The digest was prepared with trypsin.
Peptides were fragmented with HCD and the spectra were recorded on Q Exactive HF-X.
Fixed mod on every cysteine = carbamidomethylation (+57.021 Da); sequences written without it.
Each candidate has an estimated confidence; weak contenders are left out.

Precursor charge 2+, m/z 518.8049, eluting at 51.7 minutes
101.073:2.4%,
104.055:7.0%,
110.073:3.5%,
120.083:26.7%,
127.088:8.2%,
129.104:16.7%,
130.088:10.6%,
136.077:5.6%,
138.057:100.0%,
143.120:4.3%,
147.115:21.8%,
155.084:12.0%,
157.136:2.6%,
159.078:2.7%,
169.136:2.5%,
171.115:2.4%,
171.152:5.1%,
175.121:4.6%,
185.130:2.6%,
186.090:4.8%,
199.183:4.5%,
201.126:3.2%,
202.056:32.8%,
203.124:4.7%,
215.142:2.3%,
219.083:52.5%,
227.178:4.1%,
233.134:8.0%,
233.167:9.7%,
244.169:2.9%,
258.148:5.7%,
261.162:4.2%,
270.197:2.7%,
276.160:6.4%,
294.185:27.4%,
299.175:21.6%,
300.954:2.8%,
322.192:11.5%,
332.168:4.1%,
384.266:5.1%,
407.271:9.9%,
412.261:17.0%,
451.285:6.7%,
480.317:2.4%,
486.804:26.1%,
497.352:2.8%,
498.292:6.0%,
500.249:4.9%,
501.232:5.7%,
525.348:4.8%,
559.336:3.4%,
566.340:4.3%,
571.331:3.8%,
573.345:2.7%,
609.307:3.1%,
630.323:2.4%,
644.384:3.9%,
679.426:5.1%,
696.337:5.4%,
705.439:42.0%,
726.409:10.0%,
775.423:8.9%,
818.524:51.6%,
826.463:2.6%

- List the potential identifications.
  1) AM(+15.99)IGQLIFK - 99%

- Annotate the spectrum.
  219.083: b2; 818.524: y7; 705.439: y6; 294.185: y2; 120.083: F immonium; 486.804: parent-CH4SO 2+; 147.115: y1; 299.175: internal-IGQ; 412.261: internal-IGQL; 129.104: y1-H2O; 155.084: b2-CH4SO; 130.088: y1-NH3; 407.271: y3; 104.055: M immonium; 679.426: b7-CH4SO; 566.340: b6-CH4SO; 332.168: b3; 101.073: Q immonium

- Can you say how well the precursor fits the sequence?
  The theoretical value, m/z 518.7966, yields a relative error of +16.0 ppm.

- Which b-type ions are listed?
  b2 and b3.

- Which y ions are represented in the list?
  y1, y2, y3, y6 and y7.